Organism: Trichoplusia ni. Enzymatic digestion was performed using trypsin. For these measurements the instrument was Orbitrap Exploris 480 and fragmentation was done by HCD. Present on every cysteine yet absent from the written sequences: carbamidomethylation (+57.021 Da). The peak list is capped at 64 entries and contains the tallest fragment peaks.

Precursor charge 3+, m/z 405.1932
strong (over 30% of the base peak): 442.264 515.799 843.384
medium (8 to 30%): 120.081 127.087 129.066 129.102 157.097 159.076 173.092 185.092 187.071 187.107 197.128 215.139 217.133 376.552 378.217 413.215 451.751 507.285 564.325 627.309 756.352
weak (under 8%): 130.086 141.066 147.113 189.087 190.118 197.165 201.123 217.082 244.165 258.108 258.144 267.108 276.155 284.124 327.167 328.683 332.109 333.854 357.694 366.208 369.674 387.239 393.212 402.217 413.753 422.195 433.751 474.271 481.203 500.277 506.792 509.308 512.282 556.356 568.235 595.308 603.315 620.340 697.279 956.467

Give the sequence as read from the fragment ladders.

Precursor at m/z 405.1932 and 3+, hence neutral mass 1212.558 Da.

y series (read from the C-terminus; start 19.018, water plus a proton):
y1 147.113: +128.095 = K
y2 276.155: +129.042 = E
y3 413.215: +137.060 = H
y4 512.282: +99.067 = V
y5 627.309: +115.027 = D
y6 756.352: +129.043 = E
y7 843.384: +87.032 = S
y8 956.467: +113.083 = L/I
From the last y ion to the intact peptide (MH+): 257.10 = a gap consistent with A + W, or C(+57.02) + P, or E + Q

From the N-terminus, the b series, with one proton (1.007) as its origin:
b ion 129.066: +128.059 = a gap consistent with Q, or A + G
b ion 258.108: +129.042 = E

Together the steps give {128.059}ELSEDVHEK, with each open stretch written as its mass. Leu and Ile weigh the same, so both are written L.

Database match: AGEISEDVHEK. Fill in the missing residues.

Gap 128.059 -> AG (128.059)
The whole peptide comes to 1212.562 Da, against 1212.558 measured.

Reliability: 99%
Assigned peaks:
m/z 147.113: y1
m/z 276.155: y2
m/z 413.215: y3
m/z 512.282: y4
m/z 627.309: y5
m/z 756.352: y6
m/z 843.384: y7
m/z 422.195: y7 2+
m/z 956.467: y8
m/z 129.066: b2
m/z 258.108: b3
m/z 129.102: y1-H2O
m/z 130.086: y1-NH3
m/z 258.144: y2-H2O
m/z 369.674: y6-H2O 2+